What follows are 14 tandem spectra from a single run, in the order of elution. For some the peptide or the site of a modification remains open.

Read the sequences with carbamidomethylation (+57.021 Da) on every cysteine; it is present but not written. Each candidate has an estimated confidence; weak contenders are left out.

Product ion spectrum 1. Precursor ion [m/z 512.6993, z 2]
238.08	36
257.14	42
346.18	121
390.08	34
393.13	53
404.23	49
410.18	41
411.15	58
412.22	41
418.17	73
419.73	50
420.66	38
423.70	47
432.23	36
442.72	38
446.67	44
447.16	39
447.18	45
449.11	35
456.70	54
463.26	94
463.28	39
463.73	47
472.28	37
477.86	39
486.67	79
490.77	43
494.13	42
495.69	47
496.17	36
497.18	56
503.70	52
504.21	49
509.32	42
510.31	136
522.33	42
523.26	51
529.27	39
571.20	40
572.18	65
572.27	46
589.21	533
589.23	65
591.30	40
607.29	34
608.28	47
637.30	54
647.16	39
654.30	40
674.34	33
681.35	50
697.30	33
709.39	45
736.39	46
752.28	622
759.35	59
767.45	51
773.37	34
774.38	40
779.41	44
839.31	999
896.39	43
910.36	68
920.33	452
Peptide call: NASYY(ph)GNR, 0.99
Annotated peaks:
346.18 y3
589.21 y4
752.28 y5
839.31 y6
571.20 y4-H2O
572.18 y4-NH3
411.15 y6-H2O++
446.67 y7-H2O++
447.16 y7-NH3++
418.17 b4-H2O
503.70 precursor-H2O++
494.13 int SYY(ph)
447.18 y7-H2O++ isotope

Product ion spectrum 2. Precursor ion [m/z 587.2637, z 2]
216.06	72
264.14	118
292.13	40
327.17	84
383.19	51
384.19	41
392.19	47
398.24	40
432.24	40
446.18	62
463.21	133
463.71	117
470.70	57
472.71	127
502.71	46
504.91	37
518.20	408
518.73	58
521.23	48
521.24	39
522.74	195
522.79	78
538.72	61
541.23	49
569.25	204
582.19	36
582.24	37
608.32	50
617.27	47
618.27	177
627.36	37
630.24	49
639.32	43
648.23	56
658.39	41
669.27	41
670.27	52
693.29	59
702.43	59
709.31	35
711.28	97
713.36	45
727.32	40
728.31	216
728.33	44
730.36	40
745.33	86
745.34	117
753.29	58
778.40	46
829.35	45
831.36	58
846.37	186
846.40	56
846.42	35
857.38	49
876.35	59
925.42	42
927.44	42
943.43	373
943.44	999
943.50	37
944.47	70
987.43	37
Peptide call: ETPTQVY(ph)QK, 0.99
Annotated peaks:
518.20 y3
617.27 y4
745.33 y5
846.37 y6
943.43 y7
522.74 y8++
728.31 y5-NH3
829.35 y6-NH3
925.42 y7-H2O
463.21 y7-H2O++
463.71 y7-NH3++
669.27 int PTQVY(ph)

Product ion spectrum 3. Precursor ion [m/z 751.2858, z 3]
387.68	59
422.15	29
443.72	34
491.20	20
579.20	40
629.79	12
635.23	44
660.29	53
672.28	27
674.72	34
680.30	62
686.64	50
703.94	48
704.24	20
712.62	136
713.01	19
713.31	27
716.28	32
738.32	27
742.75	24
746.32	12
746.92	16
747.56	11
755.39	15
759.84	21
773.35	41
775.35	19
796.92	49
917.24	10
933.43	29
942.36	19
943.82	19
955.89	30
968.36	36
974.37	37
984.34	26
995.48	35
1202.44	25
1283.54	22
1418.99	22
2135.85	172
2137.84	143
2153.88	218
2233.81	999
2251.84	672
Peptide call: QRGS(ph)ET(ph)DTDSEIHESASDK, 0.15 or QRGS(ph)ETDTDS(ph)EIHESASDK, 0.10 or QRGSETDT(ph)DS(ph)EIHESASDK, 0.10 or QRGS(ph)ETDT(ph)DSEIHESASDK, 0.05 or anything else, 0.60
Annotated peaks, taking the likeliest candidate:
773.35 y7
443.72 y8++
984.34 y17++
917.24 b7-NH3
674.72 b11-H2O++
943.82 b16-NH3++
2251.84 precursor

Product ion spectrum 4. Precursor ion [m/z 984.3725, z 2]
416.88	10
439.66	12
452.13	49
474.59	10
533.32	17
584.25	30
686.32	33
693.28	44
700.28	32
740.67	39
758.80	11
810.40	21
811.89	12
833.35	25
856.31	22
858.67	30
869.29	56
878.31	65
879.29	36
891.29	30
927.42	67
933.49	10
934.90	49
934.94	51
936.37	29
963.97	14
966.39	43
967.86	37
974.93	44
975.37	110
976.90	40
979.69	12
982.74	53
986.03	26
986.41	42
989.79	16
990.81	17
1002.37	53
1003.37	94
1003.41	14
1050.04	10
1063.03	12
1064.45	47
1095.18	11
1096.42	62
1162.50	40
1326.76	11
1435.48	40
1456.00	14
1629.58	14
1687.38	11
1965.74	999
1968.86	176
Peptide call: IVQY(ph)ECEGDTCQEEK, 0.90
Annotated peaks:
693.28 y5
966.39 y8
878.31 y13++
584.25 b4
1002.37 b7
1435.48 b11
869.29 y13-H2O++
856.31 b6-NH3
975.37 precursor-H2O++

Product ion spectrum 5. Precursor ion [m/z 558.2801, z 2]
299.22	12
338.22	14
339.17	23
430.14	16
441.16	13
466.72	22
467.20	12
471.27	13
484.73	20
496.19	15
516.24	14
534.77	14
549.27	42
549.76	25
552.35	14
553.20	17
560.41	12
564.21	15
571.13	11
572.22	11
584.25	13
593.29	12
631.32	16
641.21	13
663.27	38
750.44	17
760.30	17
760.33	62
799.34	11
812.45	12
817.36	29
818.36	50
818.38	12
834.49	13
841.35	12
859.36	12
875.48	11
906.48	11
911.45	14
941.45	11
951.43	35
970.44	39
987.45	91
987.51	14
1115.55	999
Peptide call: KGIGPVY(ph)SSK, 0.99
Annotated peaks:
564.21 y4
663.27 y5
760.33 y6
817.36 y7
987.45 y9
552.35 b6
799.34 y7-H2O
970.44 y9-NH3
338.22 b4-H2O
951.43 b9-H2O
549.27 precursor-H2O++
549.76 precursor-NH3++
1115.55 precursor
430.14 int VY(ph)S

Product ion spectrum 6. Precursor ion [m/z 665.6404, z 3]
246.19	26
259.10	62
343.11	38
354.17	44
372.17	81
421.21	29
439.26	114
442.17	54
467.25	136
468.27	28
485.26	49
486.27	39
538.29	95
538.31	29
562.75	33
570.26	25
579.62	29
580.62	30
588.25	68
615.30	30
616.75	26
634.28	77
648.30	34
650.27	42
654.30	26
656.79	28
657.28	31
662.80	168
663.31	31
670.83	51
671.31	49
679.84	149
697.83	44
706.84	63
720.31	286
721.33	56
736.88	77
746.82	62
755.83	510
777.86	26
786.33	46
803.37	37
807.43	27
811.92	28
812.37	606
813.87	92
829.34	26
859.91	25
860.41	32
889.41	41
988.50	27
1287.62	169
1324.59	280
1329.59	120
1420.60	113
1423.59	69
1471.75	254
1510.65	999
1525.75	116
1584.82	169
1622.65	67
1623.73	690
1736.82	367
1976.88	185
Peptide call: IEELEGQLDQLT(ph)QENR, 0.60 or anything else, 0.40
Annotated peaks:
1324.59 y10
662.80 y10++
1510.65 y12
755.83 y12++
1623.73 y13
812.37 y13++
372.17 b3
485.26 b4
706.84 y12-H3PO4++
746.82 y12-H2O++
1525.75 y13-H3PO4
803.37 y13-H2O++
354.17 b3-H2O
467.25 b4-H2O

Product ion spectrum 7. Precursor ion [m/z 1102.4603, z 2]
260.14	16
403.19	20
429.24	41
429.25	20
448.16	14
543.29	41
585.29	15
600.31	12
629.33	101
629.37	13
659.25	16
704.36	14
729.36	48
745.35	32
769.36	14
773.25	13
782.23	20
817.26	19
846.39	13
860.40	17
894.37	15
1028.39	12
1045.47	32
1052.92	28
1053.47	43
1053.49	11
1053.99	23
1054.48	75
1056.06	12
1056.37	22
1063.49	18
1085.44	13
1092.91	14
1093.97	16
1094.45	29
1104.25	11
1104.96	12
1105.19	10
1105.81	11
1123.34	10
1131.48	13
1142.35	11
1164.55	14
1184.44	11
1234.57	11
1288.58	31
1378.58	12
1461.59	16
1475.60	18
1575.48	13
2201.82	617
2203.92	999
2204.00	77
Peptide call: LSSEVS(ph)GSGSGNFGEEGNPQGK, 0.30 or LSSEVSGS(ph)GSGNFGEEGNPQGK, 0.30 or LSSEVSGSGS(ph)GNFGEEGNPQGK, 0.25 or anything else, 0.15
Annotated peaks, taking the likeliest candidate:
429.24 y4
543.29 y5
600.31 y6
729.36 y7
894.37 y18++
1028.39 b11
1475.60 b15
1045.47 y10-NH3
585.29 b6-H3PO4
1053.47 precursor-H3PO4++
1093.97 precursor-NH3++
2203.92 precursor

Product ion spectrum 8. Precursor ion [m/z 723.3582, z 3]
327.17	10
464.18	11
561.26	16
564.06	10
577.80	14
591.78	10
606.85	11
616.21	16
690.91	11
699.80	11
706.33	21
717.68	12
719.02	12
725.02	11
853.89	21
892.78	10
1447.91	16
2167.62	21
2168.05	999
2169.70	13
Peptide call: KY(ph)EDVKPLETQPAEIAEK, 0.60 or anything else, 0.40
Annotated peaks:
616.21 b4
591.78 b9++
706.33 b11++
717.68 precursor-NH3+++
2168.05 precursor

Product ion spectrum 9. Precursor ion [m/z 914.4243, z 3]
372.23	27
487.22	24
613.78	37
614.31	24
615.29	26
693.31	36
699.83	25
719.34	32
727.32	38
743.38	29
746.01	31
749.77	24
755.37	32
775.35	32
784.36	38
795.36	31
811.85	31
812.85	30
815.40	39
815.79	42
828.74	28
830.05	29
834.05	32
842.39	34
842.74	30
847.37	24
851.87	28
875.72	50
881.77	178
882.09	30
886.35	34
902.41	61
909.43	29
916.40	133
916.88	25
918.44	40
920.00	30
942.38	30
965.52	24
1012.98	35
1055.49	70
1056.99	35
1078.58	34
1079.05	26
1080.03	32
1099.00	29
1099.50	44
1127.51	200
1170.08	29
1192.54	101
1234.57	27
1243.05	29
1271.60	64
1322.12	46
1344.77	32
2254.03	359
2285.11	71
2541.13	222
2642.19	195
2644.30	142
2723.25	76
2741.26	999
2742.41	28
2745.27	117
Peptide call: VTGTEGSSSTLVDY(ph)TSTSSTGGSPVRK, 0.60 or VTGTEGSSSTLVDYTSTSSTGGS(ph)PVRK, 0.15 or anything else, 0.25
Annotated peaks, taking the likeliest candidate:
811.85 y15++
1055.49 y20++
1099.00 y21++
2254.03 y22
1127.51 y22++
2541.13 y25
2642.19 y26
1234.57 b13
909.43 y17-NH3++
881.77 precursor-H3PO4+++
2741.26 precursor
1099.50 y21++ isotope

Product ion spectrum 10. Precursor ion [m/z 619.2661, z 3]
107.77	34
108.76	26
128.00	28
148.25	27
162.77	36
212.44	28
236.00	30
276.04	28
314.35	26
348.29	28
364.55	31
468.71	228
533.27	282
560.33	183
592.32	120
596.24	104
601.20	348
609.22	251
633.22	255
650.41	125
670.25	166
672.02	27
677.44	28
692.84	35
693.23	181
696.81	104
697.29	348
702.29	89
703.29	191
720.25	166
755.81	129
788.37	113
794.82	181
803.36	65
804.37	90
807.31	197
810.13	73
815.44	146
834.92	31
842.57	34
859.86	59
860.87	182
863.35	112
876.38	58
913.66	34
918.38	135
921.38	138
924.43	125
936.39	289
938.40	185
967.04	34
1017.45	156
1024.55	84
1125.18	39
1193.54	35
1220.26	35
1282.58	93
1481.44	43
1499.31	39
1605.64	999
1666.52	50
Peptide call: HLPESLY(ph)PHTY(ph)NPK, 0.80 or anything else, 0.20
Annotated peaks:
702.29 y5
936.39 y7
468.71 y7++
1605.64 y12
859.86 y13++
1017.45 b8
918.38 y7-H2O
794.82 y12-NH3++
670.25 int PESLY(ph)

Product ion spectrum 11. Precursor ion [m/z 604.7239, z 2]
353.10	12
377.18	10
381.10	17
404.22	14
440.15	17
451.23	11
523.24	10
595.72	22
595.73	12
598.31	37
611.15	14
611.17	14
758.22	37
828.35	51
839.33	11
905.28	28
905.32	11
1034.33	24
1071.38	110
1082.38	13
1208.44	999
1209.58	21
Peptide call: HY(ph)DDFFER, 0.99
Annotated peaks:
451.23 y3
598.31 y4
828.35 y6
1071.38 y7
381.10 b2
611.15 b4
758.22 b5
905.28 b6
1034.33 b7
353.10 a2
595.72 precursor-H2O++
1208.44 precursor

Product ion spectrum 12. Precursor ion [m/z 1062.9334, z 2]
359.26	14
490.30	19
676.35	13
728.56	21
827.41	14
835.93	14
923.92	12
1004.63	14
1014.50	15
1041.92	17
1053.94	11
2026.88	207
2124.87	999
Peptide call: YMLT(ph)HQELAS(ph)DGEIETK, 0.30 or Y(ph)MLTHQELAS(ph)DGEIETK, 0.20 or Y(ph)MLT(ph)HQELASDGEIETK, 0.05 or anything else, 0.45
Annotated peaks, taking the likeliest candidate:
676.35 y6
1053.94 precursor-H2O++
2124.87 precursor

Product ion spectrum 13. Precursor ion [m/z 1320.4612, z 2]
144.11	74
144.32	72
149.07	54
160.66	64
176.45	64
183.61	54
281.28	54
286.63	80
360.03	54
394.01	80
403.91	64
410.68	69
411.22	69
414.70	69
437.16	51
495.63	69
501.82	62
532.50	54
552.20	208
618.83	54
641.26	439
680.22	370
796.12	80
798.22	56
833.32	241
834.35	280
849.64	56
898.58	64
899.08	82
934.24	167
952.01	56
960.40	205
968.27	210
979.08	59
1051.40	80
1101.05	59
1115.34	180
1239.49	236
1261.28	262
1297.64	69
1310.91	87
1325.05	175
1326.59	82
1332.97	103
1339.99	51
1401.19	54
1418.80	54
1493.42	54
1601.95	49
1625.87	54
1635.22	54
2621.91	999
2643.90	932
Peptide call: EREDESSSMFDEY(ph)FQECQDE, 0.55 or EREDESSS(ph)MFDEYFQECQDE, 0.05 or anything else, 0.40
Annotated peaks, taking the likeliest candidate:
680.22 y5
833.32 b7
1051.40 b9
641.26 b5-H2O

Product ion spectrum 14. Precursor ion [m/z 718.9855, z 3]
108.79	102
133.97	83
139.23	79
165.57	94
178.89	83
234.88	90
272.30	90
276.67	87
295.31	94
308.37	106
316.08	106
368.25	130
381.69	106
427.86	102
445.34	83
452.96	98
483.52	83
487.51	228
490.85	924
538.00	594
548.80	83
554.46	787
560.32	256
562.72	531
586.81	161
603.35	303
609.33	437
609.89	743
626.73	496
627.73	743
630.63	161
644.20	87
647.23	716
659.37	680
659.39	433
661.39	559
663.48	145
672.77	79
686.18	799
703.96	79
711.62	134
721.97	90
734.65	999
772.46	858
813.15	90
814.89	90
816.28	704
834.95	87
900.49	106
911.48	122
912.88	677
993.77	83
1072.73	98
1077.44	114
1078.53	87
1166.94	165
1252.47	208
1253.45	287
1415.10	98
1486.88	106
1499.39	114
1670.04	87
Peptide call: RTGYESGEY(ph)EMLGEGLGVK, 0.30 or RTGY(ph)ESGEYEMLGEGLGVK, 0.25 or anything else, 0.45
Annotated peaks, taking the likeliest candidate:
659.37 y7
772.46 y8
1252.47 b10
626.73 b10++

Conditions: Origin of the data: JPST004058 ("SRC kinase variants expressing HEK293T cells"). Sampled organism(s): Homo sapiens. Protease used: trypsin.